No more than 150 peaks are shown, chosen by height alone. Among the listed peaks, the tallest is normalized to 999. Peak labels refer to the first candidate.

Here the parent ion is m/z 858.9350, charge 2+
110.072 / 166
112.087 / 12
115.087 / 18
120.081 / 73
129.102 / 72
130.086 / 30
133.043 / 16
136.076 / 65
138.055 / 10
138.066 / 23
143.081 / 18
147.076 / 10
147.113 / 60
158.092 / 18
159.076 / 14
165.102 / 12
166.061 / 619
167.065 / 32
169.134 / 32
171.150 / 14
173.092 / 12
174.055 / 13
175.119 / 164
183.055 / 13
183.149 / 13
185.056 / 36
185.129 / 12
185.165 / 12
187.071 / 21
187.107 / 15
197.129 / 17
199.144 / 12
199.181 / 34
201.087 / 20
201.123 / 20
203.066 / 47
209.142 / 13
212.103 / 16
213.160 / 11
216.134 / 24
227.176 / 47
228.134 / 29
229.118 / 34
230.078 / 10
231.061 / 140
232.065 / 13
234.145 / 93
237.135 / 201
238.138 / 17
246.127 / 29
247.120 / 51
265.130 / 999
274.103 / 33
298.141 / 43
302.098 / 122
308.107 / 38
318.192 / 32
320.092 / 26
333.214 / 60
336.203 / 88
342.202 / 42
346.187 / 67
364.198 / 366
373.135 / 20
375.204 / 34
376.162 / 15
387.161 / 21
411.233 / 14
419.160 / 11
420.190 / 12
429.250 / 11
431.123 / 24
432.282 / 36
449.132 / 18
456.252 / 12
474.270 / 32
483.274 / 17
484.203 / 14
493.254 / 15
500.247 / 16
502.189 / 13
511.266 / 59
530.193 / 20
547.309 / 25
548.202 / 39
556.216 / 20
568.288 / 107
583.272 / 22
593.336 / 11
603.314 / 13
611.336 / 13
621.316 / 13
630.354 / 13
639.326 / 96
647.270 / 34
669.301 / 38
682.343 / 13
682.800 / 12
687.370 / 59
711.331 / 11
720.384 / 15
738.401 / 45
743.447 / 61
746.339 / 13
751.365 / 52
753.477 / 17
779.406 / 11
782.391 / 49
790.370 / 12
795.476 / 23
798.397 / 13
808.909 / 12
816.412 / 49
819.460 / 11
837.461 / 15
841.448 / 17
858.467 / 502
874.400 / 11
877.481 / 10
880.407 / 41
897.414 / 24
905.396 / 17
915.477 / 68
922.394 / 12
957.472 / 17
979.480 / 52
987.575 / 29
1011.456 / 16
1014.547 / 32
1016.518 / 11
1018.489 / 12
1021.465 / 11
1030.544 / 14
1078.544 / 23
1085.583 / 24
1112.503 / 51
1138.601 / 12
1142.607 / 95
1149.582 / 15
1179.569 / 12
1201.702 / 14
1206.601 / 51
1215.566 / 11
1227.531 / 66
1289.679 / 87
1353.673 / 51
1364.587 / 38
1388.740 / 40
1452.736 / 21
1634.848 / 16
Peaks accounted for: 147.113 y1 +K; 234.145 y2 +S; 333.214 y3 +V; 432.282 y4 +V; 547.309 y5 +D; 751.365 y7 +GM[Oxidation]; 880.407 y8 +E; 979.480 y9 +V; 1078.544 y10 +V; 1149.582 y11 +A; 1206.601 y12 +G; 1353.673 y13 +F; 1452.736 y14 +V; 166.061 b1 +[Formyl]-H; 265.130 b2 +V; 364.198 b3 +V; 511.266 b4 +F; 568.288 b5 +G; 639.326 b6 +A; 837.461 b8 +VV; 129.102 y1-H2O; 130.086 y1-NH3; 216.134 y2-H2O; 687.370 y7-CH4SO; 816.412 y8-CH4SO; 915.477 y9-CH4SO; 1014.547 y10-CH4SO; 1085.583 y11-CH4SO; 1142.607 y12-CH4SO; 1289.679 y13-CH4SO; 1388.740 y14-CH4SO; 247.120 b2-H2O; 346.187 b3-H2O; 493.254 b4-H2O; 621.316 b6-H2O; 720.384 b7-H2O; 138.066 a1; 237.135 a2; 336.203 a3; 483.274 a4; 159.076 int(EG-CO); 171.150 int(VV-CO); 187.071 int(EG); 187.107 int(VS); 199.144 int(VV); 201.123 int(VE-CO); 228.134 int(GAV); 229.118 int(VE); 320.092 int(GM[Oxidation]D); 375.204 int(VFGA); 419.160 int(GM[Oxidation]DV); 449.132 int(EGM[Oxidation]D); 110.072 Imm-H; 120.081 Imm-F; 167.065 b1 iso1; 238.138 a2 iso1
Sequence: [Formyl]-HVVFGAVVEGM[Oxidation]DVVSK
Assignment confidence: good, 90%
Alternative assignments: nothing close
Modifications: formylation on the N-terminus and oxidation on M11; Precursor error: +0.1 ppm; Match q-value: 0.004; Measured neutral mass: 1715.855 Da; Order not shown by the fragments: G10-M11

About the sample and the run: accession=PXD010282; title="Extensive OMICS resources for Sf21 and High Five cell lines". Species in the dataset: Spodoptera frugiperda and Trichoplusia ni. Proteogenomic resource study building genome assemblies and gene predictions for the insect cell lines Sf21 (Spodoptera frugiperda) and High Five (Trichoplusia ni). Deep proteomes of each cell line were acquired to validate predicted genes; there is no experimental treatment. Recorded for this sample: strain: Sf21; material: cells; extract: tryptic peptides, high pH reversed-phase prefractionated; method: MaxQuant Andromeda peak list, HCD FTMS. Proteolysis was carried out with trypsin. Where isotope peaks gave a fragment's charge, it was converted to its singly charged m/z.